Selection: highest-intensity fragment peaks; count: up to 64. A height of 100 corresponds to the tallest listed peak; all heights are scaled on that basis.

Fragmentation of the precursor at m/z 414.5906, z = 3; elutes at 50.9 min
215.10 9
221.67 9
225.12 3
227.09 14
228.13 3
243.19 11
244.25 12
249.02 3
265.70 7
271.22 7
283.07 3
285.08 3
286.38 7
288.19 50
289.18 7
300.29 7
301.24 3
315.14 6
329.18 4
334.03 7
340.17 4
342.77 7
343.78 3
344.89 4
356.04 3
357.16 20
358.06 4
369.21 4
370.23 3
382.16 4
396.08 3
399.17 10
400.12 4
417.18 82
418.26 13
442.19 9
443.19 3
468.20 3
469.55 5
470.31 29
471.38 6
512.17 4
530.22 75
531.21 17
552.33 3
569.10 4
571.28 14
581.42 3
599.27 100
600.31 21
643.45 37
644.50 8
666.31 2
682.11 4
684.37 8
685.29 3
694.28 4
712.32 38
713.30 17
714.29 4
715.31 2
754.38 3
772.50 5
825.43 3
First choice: SRLLELLELR
Estimated probability: 0.99
Explained intensity: 74%; Cleavages seen: 7 of 9; Protein match: ATP phosphoribosyltransferase regulatory subunit (hisZ, O34459); Taxon: Bacillus subtilis; Observed mass: 1240.750 Da; Residues whose order the peaks leave open: S1-R2, L9-R10
Interpreted peaks: {"b2-NH3": 227.09, "b2": 244.25, "y2": 288.19, "a3": 329.18, "b3": 357.16, "b3 iso1": 358.06, "y3-H2O": 399.17, "y3": 417.18, "y3 iso1": 418.26, "a4": 442.19, "b4": 470.31, "b4 iso1": 471.38, "y4": 530.22, "y4 iso1": 531.21, "b5": 599.27, "b5 iso1": 600.31, "y5": 643.45, "y5 iso1": 644.50, "b6": 712.32, "b6 iso1": 713.30, "y6": 772.50, "b7": 825.43}

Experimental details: Biological source: Bacillus subtilis subsp. subtilis NCIB 3610 = ATCC 6051 = DSM 10. Sample conditions: strain: NCIB 3610; material: pellicle biofilm cells; time: 32 h. Digested with trypsin. Fragmentation type: HCD. Expect fragment mass errors of up to 0.5 m/z.